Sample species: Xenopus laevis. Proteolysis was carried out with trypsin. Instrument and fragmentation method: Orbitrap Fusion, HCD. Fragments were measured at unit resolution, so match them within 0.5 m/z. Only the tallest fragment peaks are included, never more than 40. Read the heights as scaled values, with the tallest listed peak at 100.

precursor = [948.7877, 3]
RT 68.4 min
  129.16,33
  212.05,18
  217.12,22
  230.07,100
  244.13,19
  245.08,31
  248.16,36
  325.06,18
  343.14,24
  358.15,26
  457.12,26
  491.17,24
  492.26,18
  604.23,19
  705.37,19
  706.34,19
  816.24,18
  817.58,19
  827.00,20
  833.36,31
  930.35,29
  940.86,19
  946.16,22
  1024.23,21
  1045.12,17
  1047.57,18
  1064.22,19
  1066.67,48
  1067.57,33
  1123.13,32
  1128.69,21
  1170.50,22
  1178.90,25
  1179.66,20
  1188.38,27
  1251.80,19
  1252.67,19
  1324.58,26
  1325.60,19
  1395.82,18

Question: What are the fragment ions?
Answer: {"y1-H2O": 129.16, "b2-H2O": 212.05, "b2": 230.07, "y2": 248.16, "b3-H2O": 325.06, "b3": 343.14, "b4": 457.12, "y4": 491.17, "y5": 604.23, "y6": 705.37, "y7-NH3": 816.24, "y14++": 827.00, "y7": 833.36, "b8-NH3": 930.35, "y9": 1047.57, "y18++": 1066.67, "y21++": 1251.80, "y11": 1324.58, "y11 13C": 1325.60, "y12": 1395.82}

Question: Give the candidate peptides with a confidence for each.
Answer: DNLNQQSFNMEQANYTIQTLKDTK
Match probability: 0.99

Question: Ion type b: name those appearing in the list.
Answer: b2, b3 and b4.